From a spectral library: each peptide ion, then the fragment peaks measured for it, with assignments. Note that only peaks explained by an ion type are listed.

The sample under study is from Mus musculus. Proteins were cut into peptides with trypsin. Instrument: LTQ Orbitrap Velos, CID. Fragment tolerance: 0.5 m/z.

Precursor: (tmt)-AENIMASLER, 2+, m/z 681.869
273.2 10 a(1)
301.2 14 b(1)
430.2 47 b(2)
544.3 35 b(3)
575.3 19 y(5)
657.4 77 b(4)
672.9 73 precursor-H2O 2+
706.2 45 y(6)
788.4 49 b(5)
789.4 11 b(5) iso1
819.4 24 y(7)
859.4 50 b(6)
928.5 30 b(7)-H2O
933.4 58 y(8)
946.4 48 b(7)
1041.5 27 b(8)-H2O
1059.6 17 b(8)
1062.4 45 y(9)
1188.5 100 b(9)
1189.6 13 b(9) iso1
How sure: 99%

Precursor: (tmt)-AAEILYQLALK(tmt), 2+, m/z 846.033
372.3 22 b(2)
376.3 38 y(1)
489.4 42 y(2)
501.3 77 b(3)
502.2 17 b(3) iso1
560.4 80 y(3)
614.4 59 b(4)
615.5 22 b(4) iso1
673.5 48 y(4)
727.4 91 b(5)
728.6 23 b(5) iso1
783.5 21 y(5)-H2O
801.5 45 y(5)
837.2 35 precursor-H2O 2+
890.5 81 b(6)
964.6 88 y(6)
965.6 17 y(6) iso1
1018.5 76 b(7)
1077.6 100 y(7)
1190.7 38 y(8)
1202.6 73 b(9)
1315.8 24 b(10)
1390.8 21 y(10)
How sure: 99%

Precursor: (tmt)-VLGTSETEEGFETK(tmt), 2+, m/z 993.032
329.2 28 b(1)
376.4 19 y(1)
442.3 30 b(2)
477.3 47 y(2)
499.3 15 b(3)
600.4 24 b(4)
606.4 31 y(3)
687.4 15 b(5)
810.5 91 y(5)
811.5 22 y(5) iso1
816.5 48 b(6)
917.5 15 b(7)
939.4 70 y(6)
940.5 17 y(6) iso1
984.1 100 precursor-H2O 2+
1046.5 40 b(8)
1047.5 14 b(8) iso1
1068.6 20 y(7)
1169.5 51 y(8)
1170.5 19 y(8) iso1
1175.5 79 b(9)
1176.5 15 b(9) iso1
1232.6 17 b(10)
1298.5 18 y(9)
1379.6 23 b(11)
1385.6 49 y(10)
1386.6 14 y(10) iso1
1486.6 27 y(11)
1508.6 49 b(12)
1543.7 89 y(12)
1544.7 17 y(12) iso1
1609.8 29 b(13)
1656.7 77 y(13)
1657.7 19 y(13) iso1
How sure: 99%

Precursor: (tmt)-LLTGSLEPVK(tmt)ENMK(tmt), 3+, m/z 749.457
343.3 15 b(1)
376.1 13 y(1) or y(4) 2+
456.4 11 b(2)
557.5 16 b(3)
621.5 11 y(3)
652.7 100 y(7) 2+
701.6 17 b(5)
813.8 14 b(11) 2+
845.8 35 y(11) 2+
896.4 36 y(12) 2+
943.6 37 b(7)
952.8 51 y(13) 2+
How sure: 99%